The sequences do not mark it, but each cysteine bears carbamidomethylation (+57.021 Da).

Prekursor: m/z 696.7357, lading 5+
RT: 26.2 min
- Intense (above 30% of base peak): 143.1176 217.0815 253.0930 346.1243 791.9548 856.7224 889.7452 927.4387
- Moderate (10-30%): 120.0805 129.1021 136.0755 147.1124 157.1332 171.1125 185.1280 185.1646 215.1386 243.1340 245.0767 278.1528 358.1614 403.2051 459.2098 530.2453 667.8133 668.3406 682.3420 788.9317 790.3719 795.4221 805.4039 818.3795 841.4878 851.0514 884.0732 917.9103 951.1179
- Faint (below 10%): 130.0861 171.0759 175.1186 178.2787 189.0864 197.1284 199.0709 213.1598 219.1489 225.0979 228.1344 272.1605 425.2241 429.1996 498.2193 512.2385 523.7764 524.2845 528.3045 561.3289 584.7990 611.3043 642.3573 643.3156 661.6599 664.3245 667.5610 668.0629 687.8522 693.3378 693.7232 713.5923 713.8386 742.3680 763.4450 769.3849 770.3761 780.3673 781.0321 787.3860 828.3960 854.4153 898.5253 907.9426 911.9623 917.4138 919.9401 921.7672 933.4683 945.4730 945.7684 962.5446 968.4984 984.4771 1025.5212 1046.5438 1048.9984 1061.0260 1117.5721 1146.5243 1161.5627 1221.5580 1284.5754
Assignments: 147.1124 is y1 +K, 278.1528 is y2 +M, 425.2241 is y3 +F, 524.2845 is y4 +V, 668.3406 is y6 +GS, 805.4039 is y7 +H, 403.2051 is y7^2, 933.4683 is y8 +Q, 1046.5438 is y9 +L, 523.7764 is y9^2, 1161.5627 is y10 +D, 790.3719 is y14^2, 854.4153 is y15^2 +K, 919.9401 is y16^2 +M, 780.3673 is y20^3, 818.3795 is y21^3 +N, 1284.5754 is y22^2 +D, 856.7224 is y22^3, 889.7452 is y23^3 +V, 927.4387 is y24^3 +L, 951.1179 is y25^3 +A, 171.1125 is b2 +GL, 272.1605 is b3 +T, 129.1021 is y1-H2O, 130.0861 is y1-NH3, 787.3860 is y7-H2O, 498.2193 is b5-H2O, 611.3043 is b6-H2O, 682.3420 is b7-H2O, 795.4221 is b8-H2O, 143.1176 is a2, 693.3378 is precursor-NH3^5, 157.1332 is internal LA-CO, 185.1280 is internal LA, 185.1646 is internal LV-CO, 189.0864 is internal TD-CO, 197.1284 is internal LT-H2O, 199.0709 is internal TD-H2O, 213.1598 is internal LV, 215.1386 is internal LT, 217.0815 is internal TD, 243.1340 is internal EL, 245.0767 is internal DE, 346.1243 is internal TDE, 358.1614 is internal DEL, 429.1996 is internal DELA, 459.2098 is internal LTDE, 120.0805 is immonium F
Best hit: GLTDELALVDNNEEKMKGETMDLQHGSVFMK [near certain, 99%]
Theoretical neutral mass: 3478.6418 Da
Error: +0.1 ppm
Bond coverage: 20 of 30
Source protein: L-lactate dehydrogenase (Ldhal6b, Q8BVP2)
Measured neutral mass: 3478.642 Da
Order not fixed by the main ion series: G1-L2, D4-L6, N12-K15, G18-M21, G26-S27

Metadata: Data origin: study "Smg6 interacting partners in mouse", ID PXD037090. The sample was sourced from Mus musculus. Experimental condition: material: chromatoid body from testis; genotype: Smg6 germ-cell conditional knockout (Ngn3-Cre); extract: DDX4 immunoprecipitation (chromatoid body isolation). The enzyme used for digestion was trypsin. MS instrument: LTQ Orbitrap Elite | fragmentation: HCD.